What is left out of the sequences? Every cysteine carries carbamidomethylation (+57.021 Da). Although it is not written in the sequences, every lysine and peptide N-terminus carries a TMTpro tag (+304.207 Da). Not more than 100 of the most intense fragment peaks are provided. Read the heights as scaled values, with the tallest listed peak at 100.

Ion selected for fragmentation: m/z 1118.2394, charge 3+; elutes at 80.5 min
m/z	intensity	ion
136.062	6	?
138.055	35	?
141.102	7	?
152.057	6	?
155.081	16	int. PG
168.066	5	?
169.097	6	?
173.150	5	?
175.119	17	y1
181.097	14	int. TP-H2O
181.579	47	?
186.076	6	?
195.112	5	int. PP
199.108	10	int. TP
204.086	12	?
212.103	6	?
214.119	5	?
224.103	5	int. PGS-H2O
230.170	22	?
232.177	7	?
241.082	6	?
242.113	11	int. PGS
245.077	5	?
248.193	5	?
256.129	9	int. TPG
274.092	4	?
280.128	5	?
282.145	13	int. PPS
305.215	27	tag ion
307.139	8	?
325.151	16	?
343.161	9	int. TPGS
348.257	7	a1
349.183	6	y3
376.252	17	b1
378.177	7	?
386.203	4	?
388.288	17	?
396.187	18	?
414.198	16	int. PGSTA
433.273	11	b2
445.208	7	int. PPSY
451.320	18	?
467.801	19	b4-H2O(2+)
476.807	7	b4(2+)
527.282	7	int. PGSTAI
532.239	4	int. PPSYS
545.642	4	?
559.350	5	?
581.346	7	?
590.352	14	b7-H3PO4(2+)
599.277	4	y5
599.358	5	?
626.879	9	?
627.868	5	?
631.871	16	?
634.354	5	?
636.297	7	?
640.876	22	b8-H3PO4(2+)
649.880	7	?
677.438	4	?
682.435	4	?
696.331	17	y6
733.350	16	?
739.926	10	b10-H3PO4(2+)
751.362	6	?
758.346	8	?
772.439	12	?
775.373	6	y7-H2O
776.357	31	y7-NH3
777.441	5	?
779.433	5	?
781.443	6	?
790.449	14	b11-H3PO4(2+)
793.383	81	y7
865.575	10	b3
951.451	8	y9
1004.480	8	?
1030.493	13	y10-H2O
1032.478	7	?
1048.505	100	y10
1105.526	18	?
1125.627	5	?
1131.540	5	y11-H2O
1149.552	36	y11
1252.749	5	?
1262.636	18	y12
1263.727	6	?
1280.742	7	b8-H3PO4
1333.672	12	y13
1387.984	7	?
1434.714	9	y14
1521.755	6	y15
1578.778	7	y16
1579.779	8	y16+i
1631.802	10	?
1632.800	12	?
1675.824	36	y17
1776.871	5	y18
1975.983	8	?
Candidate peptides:
1. AGKSGTS(ph)TPTTPGSTAITPGTPPSYSSR (confidence 0.30)
2. AGKSGTST(ph)PTTPGSTAITPGTPPSYSSR (confidence 0.25)
3. AGKS(ph)GTSTPTTPGSTAITPGTPPSYSSR (confidence 0.25)
4. AGKSGT(ph)STPTTPGSTAITPGTPPSYSSR (confidence 0.15)
Too few site-determining ions to place the modification firmly.
Source protein: Microtubule-associated protein 2 (MAP2, P11137) | Observed mass: 3351.696 Da

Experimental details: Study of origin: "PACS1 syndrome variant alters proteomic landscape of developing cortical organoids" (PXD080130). The sample was sourced from Homo sapiens. Digested with trypsin. MS instrument: Orbitrap Fusion Lumos | fragmentation: HCD.